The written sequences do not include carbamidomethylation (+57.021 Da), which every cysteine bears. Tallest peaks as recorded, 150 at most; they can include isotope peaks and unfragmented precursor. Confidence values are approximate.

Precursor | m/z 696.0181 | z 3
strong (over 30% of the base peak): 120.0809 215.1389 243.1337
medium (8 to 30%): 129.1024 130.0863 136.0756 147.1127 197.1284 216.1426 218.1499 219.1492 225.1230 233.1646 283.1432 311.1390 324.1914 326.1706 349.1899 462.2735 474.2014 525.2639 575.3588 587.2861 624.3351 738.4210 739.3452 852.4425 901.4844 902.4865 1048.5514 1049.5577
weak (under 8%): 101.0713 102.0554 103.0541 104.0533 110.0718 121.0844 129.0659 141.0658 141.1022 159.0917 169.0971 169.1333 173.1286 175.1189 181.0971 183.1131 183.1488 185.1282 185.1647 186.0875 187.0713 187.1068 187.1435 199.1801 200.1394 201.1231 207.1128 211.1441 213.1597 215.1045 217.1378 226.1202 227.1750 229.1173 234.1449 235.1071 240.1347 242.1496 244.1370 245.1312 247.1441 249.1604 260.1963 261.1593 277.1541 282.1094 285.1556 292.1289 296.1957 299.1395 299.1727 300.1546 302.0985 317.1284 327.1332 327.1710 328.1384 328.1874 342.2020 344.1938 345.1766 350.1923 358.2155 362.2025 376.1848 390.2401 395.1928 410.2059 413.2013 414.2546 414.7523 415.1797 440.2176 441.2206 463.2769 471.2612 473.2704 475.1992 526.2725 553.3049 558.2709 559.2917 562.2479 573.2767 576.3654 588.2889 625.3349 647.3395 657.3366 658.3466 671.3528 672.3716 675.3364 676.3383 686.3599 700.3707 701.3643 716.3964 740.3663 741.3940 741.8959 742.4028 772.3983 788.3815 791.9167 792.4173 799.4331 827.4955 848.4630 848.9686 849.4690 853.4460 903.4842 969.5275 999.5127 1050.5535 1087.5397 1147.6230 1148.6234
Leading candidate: FLDGELPLDSFIDVYQSK
Confidence in the match: 99%
Also possible: none close
Formula: C97H144N20O31 | Explained intensity: 31% | Bond coverage: 11 of 17 | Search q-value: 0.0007 | Measured neutral mass: 2085.032 Da | Stretches of unproven order: F1-L2, G4-E5, P7-S10, I12-D13
Assigned peaks:
101.0713,Q immonium
102.0554,E immonium
120.0809,F immonium
121.0844,F immonium iso1
129.1024,y(1)-H2O
130.0863,y(1)-NH3
136.0756,Y immonium
147.1127,y(1)
233.1646,a(2)
234.1449,y(2)
261.1593,b(2)
300.1546,internal-GEL
302.0985,internal-DGE
326.1706,internal-PLD
327.1710,internal-PLD iso1
328.1874,internal-IDV
344.1938,y(3)-H2O
345.1766,y(3)-NH3
362.2025,y(3)
376.1848,b(3)
413.2013,internal-PLDS
415.1797,internal-LDGE
525.2639,y(4)
562.2479,b(5)
624.3351,y(5)
625.3349,y(5) iso1
647.3395,a(6)
675.3364,b(6)
676.3383,b(6) iso1
852.4425,y(7)
853.4460,y(7) iso1
999.5127,y(8)
1087.5397,b(10)
Probable second peptide in the scan: ELVFYYLIMAK [z=2] - y(2) 218.1499, b(2) 243.1337, b(3) 342.2020, y(3) 349.1899, y(4) 462.2735, y(5) 575.3588, y(6) 738.4210, y(7) 901.4844, y(8) 1048.5514, y(9) 1147.6230

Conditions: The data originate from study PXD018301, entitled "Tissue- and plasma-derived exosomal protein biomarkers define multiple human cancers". Organisms in this study: Homo sapiens and Mus musculus. Conditions of this sample: strain: Pan02 (pancreatic cancer cell line); material: exosomes from cell culture supernatant; extract: sequential ultracentrifugation, tryptic digest. enzyme=trypsin. Peptides were fragmented with HCD.